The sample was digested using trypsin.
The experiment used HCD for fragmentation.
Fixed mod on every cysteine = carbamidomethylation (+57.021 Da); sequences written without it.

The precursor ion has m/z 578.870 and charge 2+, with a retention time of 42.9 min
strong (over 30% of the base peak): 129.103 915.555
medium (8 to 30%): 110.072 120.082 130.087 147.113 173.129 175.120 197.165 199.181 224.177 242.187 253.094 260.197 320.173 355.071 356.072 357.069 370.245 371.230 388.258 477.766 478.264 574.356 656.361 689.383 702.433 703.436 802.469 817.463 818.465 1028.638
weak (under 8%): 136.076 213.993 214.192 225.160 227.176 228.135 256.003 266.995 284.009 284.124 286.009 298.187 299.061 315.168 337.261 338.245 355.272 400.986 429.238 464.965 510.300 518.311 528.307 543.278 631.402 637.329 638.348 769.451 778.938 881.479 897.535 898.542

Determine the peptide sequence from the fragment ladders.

Charge 2+ and m/z 578.870 put the neutral mass of the precursor at 1155.725 Da.

y series, reading in from the C-terminus, initial value water plus a proton (19.018):
y1 147.113: +128.095 = K
y2 260.197: +113.084 = L/I
y3 388.258: +128.061 = Q
y 574.356: +186.098 = possibly W, or S + V
y 689.383: +115.027 = D
y 802.469: +113.086 = L/I
y 915.555: +113.086 = L/I
y 1028.638: +113.083 = L/I
From the final y ion to the whole peptide (MH+): 128.09 = K

The b ions, taken from the N-terminus, build up from a proton (1.007):
b2 242.187: +241.180 = possibly K + L/I
b3 355.272: +113.085 = L/I
b 897.535: +542.263 = a gap, left open
Last b ion to MH+ minus water: 241.19 = possibly K + L/I

The steps fix KLLLD(186.098 Da)QLK, where a mass stands for residues that they leave open. Leu and Ile weigh the same, so both are written L.

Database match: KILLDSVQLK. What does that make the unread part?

SV accounts for the 186.098 gap (calc. 186.100).
Total: 1155.723 Da calculated, 1155.725 Da from the precursor.

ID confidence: 0.99
Fragment matches:
147.11 y1
260.20 y2
388.26 y3
574.36 y5
689.38 y6
802.47 y7
915.56 y8
1028.64 y9
242.19 b2
355.27 b3
897.54 b8
129.10 y1-H2O
130.09 y1-NH3
370.25 y3-H2O
371.23 y3-NH3
224.18 b2-H2O
225.16 b2-NH3
337.26 b3-H2O
338.25 b3-NH3
214.19 a2
315.17 int. SVQ
429.24 int. LLDS